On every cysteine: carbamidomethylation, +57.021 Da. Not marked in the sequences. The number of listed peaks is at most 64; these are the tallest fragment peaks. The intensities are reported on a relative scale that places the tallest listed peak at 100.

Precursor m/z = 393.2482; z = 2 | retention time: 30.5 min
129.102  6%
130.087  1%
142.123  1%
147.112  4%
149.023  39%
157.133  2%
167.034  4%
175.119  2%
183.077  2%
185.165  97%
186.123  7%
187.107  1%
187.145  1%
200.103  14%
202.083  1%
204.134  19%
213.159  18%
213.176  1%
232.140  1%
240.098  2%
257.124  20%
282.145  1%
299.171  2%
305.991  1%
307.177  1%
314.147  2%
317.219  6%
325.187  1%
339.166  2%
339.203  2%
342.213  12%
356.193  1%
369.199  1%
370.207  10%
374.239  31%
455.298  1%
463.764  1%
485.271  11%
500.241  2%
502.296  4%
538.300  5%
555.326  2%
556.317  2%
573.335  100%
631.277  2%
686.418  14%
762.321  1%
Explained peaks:
- 147.112: y1
- 204.134: y2
- 317.219: y3
- 374.239: y4
- 502.296: y5
- 573.335: y6
- 686.418: y7
- 213.159: b2
- 129.102: y1-H2O
- 130.087: y1-NH3
- 186.123: y2-H2O
- 187.107: y2-NH3
- 485.271: y5-NH3
- 185.165: a2
- 200.103: int AQ
- 257.124: int AQG
- 299.171: int QGI
- 356.193: int QGIG
- 370.207: int IAQG
Call: VIAQGIGK [very strong, 99%]
PTMs: none | Formula: C35H64N10O10 | Calculated mass: 784.4807 Da | Taxon: Homo sapiens | Precursor neutral mass: 784.482 Da

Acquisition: The sample material stems from Homo sapiens. The fragments were produced by HCD.